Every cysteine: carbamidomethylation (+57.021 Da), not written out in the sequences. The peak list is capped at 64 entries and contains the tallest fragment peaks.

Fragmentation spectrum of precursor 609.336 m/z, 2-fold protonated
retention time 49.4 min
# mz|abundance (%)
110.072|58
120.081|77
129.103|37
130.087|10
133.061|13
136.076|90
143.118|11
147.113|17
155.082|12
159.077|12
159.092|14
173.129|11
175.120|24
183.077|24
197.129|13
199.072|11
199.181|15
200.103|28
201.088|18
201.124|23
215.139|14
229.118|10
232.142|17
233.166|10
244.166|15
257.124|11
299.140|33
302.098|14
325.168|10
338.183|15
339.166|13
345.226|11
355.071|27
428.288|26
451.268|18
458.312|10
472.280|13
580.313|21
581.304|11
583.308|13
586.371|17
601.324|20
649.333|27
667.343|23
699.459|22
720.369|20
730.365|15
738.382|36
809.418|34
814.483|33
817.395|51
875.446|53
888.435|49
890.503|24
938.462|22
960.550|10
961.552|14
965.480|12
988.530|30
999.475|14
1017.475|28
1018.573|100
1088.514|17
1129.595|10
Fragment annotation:
175.120: y1 +R
232.142: y2 +G
345.226: y3 +I
458.312: y4 +L
586.371: y5 +Q
699.459: y6 +L
814.483: y7 +D
961.552: y8 +F
1018.573: y9 +G
200.103: b2 +AQ
257.124: b3 +G
472.280: y8-H2O 2+
1129.595: y10-NH3
183.077: b2-NH3
120.081: Imm-F
Peptide: AQGFDLQLIGR
P(correct): 99%
Intensity explained: 27%
Bond coverage: 9 of 10

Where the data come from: Enzyme used for proteolysis: trypsin. Acquisition details: instrument Orbitrap Fusion Lumos, fragmentation HCD.